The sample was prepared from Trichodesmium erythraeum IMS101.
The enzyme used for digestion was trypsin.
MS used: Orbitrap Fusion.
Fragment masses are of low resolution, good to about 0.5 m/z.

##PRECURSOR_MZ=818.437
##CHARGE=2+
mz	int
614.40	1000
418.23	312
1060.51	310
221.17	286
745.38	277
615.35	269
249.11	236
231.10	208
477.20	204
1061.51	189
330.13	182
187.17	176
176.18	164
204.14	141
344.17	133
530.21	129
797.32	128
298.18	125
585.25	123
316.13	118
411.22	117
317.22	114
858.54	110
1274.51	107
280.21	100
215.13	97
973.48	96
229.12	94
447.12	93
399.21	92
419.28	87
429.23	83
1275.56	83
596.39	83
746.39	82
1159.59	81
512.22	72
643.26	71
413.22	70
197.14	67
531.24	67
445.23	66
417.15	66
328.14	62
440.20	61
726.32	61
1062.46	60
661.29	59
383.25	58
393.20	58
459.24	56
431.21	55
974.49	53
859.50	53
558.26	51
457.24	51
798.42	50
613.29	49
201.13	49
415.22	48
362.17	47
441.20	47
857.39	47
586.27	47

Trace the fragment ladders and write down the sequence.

Since the precursor at m/z 818.437 has charge 2+, its neutral mass is 1634.859 Da.

From a start of water plus a proton (19.018), the y ions read from the C-terminal end:
y2 204.14: +185.12 = a gap (could be A + N, or G + K/Q, in either order)
y3 317.22: +113.08 = L/I
y4 418.23: +101.01 = T
y6 614.40: +196.17 = a gap (could be P + V, in either order)
y7 745.38: +130.98 = M
y8 858.54: +113.16 = L/I
y9 973.48: +114.94 = D
y10 1060.51: +87.03 = S
y11 1159.59: +99.08 = V
y12 1274.51: +114.92 = D
Difference between MH+ and the last y ion: 361.36 = an unresolved gap

We read the b series from the N-terminus, starting from a proton (1.007):
b2 249.11: +248.10 = a gap (could be F + T, or M(+15.99) + T, in either order)
b3 362.17: +113.06 = L/I
b4 477.20: +115.03 = D

Putting the steps together: [248.10 Da]LDVSDLM[196.17 Da]TL[185.12 Da]. This is not a full sequence. Any L could be I.

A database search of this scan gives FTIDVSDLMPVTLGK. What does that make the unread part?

- FT: calculated 248.116, observed 248.10
- PV: calculated 196.121, observed 196.17
- GK: calculated 185.116, observed 185.12
Peptide mass: 1634.859 Da (calculated).

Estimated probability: 99%
Interpreted peaks: 204.14 [y2], 317.22 [y3], 418.23 [y4], 614.40 [y6], 745.38 [y7], 858.54 [y8], 973.48 [y9], 1060.51 [y10], 1159.59 [y11], 1274.51 [y12], 249.11 [b2], 362.17 [b3], 477.20 [b4], 187.17 [y2-NH3], 596.39 [y6-H2O], 231.10 [b2-H2O], 344.17 [b3-H2O], 459.24 [b4-H2O], 558.26 [b5-H2O], 221.17 [a2], 419.28 [y4 M+1], 615.35 [y6 M+1], 746.39 [y7 M+1], 859.50 [y8 M+1], 974.49 [y9 M+1], 1061.51 [y10 M+1], 1275.56 [y12 M+1]